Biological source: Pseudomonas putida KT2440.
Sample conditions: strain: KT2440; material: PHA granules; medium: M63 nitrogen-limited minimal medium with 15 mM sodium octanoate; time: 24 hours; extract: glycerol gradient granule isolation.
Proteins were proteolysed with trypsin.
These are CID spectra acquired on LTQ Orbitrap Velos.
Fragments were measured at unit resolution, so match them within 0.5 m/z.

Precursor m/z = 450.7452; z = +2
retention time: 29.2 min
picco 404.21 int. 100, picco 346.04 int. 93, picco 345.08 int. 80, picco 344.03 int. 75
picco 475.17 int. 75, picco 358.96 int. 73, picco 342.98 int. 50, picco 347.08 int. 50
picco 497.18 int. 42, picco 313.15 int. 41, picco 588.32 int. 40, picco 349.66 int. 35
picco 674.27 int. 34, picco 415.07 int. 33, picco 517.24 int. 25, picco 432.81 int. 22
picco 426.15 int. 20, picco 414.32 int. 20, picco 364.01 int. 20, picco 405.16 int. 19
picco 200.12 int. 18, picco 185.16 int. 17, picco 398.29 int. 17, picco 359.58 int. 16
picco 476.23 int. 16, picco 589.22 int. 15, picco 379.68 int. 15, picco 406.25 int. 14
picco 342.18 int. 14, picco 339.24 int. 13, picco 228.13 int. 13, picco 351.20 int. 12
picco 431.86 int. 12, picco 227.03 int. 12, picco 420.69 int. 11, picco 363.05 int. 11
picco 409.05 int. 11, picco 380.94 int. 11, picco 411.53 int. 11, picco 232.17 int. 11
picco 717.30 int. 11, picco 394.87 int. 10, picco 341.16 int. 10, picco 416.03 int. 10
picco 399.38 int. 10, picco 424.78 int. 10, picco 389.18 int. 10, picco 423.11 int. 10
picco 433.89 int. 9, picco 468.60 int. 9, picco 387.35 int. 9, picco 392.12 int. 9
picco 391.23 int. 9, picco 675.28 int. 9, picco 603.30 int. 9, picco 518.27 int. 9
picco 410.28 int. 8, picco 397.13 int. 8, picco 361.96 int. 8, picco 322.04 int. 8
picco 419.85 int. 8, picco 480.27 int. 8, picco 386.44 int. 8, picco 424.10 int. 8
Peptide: LAQLAGN(deam)GR
Confidence: 90%
Runners-up: nothing close
Modified residues: deamidation on N7 | Chemical formula: C37H65N13O13 | Monoisotopic mass: 899.4825 Da | Precursor mass error: -7.4 ppm | Bonds covered: 5 of 8 | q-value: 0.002 | Species: Pseudomonas putida | Neutral mass: 899.476 Da | Residues whose order the peaks leave open: L1-A2, G6-N7, G8-R9
Annotation: 185.16 is b(2) | 232.17 is y(2) | 313.15 is b(3) | 358.96 is y(7) 2+ | 404.21 is y(4) | 405.16 is y(4) iso1 | 426.15 is b(4) | 475.17 is y(5) | 476.23 is y(5) iso1 | 480.27 is b(5)-NH3 | 497.18 is b(5) | 588.32 is y(6) | 589.22 is y(6) iso1